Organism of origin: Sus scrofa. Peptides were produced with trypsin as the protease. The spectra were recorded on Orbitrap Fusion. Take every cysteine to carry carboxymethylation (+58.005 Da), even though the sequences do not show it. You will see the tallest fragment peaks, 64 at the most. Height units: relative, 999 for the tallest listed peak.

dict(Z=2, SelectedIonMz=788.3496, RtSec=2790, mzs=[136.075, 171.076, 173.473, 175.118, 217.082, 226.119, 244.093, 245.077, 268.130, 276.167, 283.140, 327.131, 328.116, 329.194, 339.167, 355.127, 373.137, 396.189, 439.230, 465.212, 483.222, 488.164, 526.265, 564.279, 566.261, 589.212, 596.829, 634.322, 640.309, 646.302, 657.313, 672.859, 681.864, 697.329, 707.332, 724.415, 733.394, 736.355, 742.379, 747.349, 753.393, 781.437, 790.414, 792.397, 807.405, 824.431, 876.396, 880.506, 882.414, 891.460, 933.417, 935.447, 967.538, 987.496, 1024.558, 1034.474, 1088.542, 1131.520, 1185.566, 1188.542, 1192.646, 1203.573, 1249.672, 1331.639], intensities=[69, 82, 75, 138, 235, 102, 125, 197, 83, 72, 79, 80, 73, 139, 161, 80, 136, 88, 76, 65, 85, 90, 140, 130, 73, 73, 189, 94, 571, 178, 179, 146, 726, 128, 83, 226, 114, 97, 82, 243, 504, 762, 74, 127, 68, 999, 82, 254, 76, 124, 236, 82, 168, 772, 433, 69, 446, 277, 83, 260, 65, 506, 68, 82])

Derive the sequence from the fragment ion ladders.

The neutral mass calculated from the precursor m/z 788.3496 and charge 2+ is 1574.685 Da.

y ladder from the C-terminus, baseline water + proton = 19.018:
y1 175.118: +156.100 = R
y2 276.167: +101.049 = T
y3 439.230: +163.063 = Y
y4 526.265: +87.035 = S
y5 640.309: +114.044 = N
y6 753.393: +113.084 = L/I
y7 824.431: +71.038 = A
y8 987.496: +163.065 = Y
y9 1088.542: +101.046 = T
y10 1203.573: +115.031 = D
y11 1331.639: +128.066 = Q
Last y ion to whole peptide (MH+): 244.05 = a gap, perhaps D + E

Stepping through the b ions from the N-terminus, beginning from a proton (1.007):
b2 245.077: +244.070 = a gap, perhaps D + E, or M(+15.99) + P
b3 373.137: +128.060 = Q
b4 488.164: +115.027 = D
b5 589.212: +101.048 = T

Putting the steps together: (244.070 Da)QDTYALNSYTR. This is not a full sequence. Leu and Ile weigh the same, so both are written L.

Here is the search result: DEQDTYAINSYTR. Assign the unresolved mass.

244.070 Da is DE, whose residues add up to 244.070.
Calculated mass 1574.685 Da; observed 1574.685 Da.

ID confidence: confident
Marked peaks: 136.08 [imm. Y] | 175.12 [y1] | 217.08 [a2] | 244.09 [internal QD] | 245.08 [b2] | 276.17 [y2] | 355.13 [b3-H2O] | 373.14 [b3] | 439.23 [y3] | 488.16 [b4] | 526.27 [y4] | 589.21 [b5] | 640.31 [y5] | 657.31 [y11-H2O++] | 753.39 [y6] | 807.41 [y7-NH3] | 824.43 [y7] | 987.50 [y8] | 1088.54 [y9] | 1185.57 [y10-H2O] | 1203.57 [y10] | 1331.64 [y11]